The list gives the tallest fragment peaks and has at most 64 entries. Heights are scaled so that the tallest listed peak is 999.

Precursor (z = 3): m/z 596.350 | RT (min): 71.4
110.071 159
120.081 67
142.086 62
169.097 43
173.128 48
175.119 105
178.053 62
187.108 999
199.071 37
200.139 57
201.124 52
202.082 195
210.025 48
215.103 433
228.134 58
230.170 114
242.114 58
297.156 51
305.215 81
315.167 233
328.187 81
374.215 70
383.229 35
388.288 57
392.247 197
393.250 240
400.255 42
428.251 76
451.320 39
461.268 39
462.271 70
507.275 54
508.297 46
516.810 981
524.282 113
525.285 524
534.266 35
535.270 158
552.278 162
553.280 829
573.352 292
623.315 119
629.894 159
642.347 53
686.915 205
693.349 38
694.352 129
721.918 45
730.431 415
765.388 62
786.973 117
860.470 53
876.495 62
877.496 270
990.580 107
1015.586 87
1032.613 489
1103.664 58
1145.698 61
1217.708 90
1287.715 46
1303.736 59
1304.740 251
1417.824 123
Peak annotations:
- a2, 187.108
- y6 2+, 516.810
- y6, 1032.613
- b2, 215.103
- y10 2+, 730.431
- y7 2+, 573.352
- internal LSN, 315.167
- y9 2+, 686.915
- internal SN, 202.082
- y8 2+, 629.894
- y11 2+, 786.973
- y1, 175.119
- y6-NH3, 1015.586
- intact tag, 305.215
- b3, 328.187
- internal LSNL, 428.251
- y3, 374.215
- y7, 1145.698
- internal NL, 228.134
- internal NL-CO, 200.139
- b6, 642.347
- internal LS, 201.124
- internal LSN-H2O, 297.156
- internal LS-CO, 173.128
- y6-NH3 2+, 508.297
- y10-NH3 2+, 721.918
Peptide call: DVLSNLIPK[TMTpro]EQAR 99%
Modifications: a TMTpro tag on K9 | Molecular formula: C72[13C]7H136N20[15N]2O24 | Theoretical neutral mass: 1786.0273 Da | Matched intensity: 54% | Backbone bonds with an ion: 8 of 12 | Protein match: Citrate synthase, mitochondrial (Cs, Q9CZU6) | Protein positions: 35-47 | Residues the ladder does not order: D1-V2, P8-E10, Q11-A12

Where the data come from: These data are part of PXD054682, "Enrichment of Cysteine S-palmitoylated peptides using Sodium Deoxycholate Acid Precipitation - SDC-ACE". The study's record names Acyrthosiphon pisum and Mus musculus. Sample conditions: material: tissue membrane protein fraction (pooled TMT mix of six tissues); tmt channels: kidney, heart, brain, liver, brown adipose tissue, white adipose tissue (2 replicates each), tissue mixture; extract: SDC-ACE enriched de-palmitoylated peptides; method: TMTpro labelling, high pH RP fractionation, Orbitrap Exploris 480, HCD; fraction: high pH fraction 05. Digest: trypsin. The method of fragmentation was HCD.